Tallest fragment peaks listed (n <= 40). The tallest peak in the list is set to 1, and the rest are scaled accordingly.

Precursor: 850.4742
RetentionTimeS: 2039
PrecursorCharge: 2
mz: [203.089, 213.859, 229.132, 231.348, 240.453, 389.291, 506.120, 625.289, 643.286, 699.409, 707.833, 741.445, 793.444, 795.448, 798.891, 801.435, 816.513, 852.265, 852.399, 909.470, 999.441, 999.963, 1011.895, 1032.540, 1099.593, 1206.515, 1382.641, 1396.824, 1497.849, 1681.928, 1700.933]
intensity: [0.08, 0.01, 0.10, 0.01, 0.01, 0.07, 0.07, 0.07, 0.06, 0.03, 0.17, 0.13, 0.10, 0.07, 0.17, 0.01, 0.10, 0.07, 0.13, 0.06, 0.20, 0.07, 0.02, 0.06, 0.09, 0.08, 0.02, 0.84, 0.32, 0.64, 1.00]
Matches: {"AMTPNQQLLVDTIKK": "highly likely, 90%"}
Modified residues: none; Molecular formula: C74H130N20O23S; Calculated mass: 1698.9338 Da; Precursor mass error: +0.0 ppm; Bonds covered: 4 of 14; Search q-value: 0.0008; Residues whose order the peaks leave open: A1-M2, P4-Q6, Q7-L8, L9-K15
What each peak is: {"y12": 1396.824, "y13": 1497.849, "y7": 816.513, "b6": 643.286}

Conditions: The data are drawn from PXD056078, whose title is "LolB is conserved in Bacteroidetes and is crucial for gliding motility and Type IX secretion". The sample originates from Flavobacterium johnsoniae. Proteolysis was carried out with trypsin. For these measurements the instrument was timsTOF Pro.